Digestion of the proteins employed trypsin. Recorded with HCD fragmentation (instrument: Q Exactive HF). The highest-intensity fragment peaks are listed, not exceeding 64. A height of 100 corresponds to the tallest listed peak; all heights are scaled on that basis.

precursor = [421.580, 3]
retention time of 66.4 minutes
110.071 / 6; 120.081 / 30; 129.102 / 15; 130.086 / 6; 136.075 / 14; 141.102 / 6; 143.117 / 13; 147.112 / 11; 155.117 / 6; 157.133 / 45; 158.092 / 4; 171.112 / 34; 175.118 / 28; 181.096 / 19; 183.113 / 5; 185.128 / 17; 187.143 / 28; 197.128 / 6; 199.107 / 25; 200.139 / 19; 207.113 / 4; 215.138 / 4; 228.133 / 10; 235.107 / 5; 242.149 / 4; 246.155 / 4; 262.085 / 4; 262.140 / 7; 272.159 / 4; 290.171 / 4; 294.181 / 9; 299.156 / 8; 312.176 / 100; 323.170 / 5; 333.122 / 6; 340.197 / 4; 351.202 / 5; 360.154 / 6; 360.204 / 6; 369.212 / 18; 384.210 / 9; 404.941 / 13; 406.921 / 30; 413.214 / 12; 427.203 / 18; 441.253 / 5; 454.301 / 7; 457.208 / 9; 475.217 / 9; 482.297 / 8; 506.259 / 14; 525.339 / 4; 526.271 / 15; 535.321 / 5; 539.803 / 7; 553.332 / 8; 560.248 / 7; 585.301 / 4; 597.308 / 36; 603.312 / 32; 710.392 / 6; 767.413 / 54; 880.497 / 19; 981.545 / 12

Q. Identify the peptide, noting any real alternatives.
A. LAPTIGIAVDHR, probability 99%

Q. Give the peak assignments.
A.
110.071 immonium H
143.117 int IG-CO
157.133 a2
158.092 y1-NH3
171.112 int IG
175.118 y1
181.096 int PT-H2O
185.128 b2
187.143 int TI-CO
197.128 int TI-H2O
199.107 int PT
215.138 int TI
242.149 int GIA
272.159 int TIG
299.156 y5²⁺
312.176 y2
360.204 y10³⁺
369.212 int PTIG
384.210 y7²⁺
427.203 y3
482.297 int PTIGI
525.339 a6
526.271 y4
535.321 b6-H2O
539.803 y10²⁺
553.332 b6
597.308 y5
710.392 y6
767.413 y7
880.497 y8
981.545 y9
Probable second peptide in the scan: NIANM[+15.9949]VPPFDK [z=3] - y1 147.112, b2 228.133, y2 262.140, b4 413.214, y4 506.259, b5 560.248, y5 603.312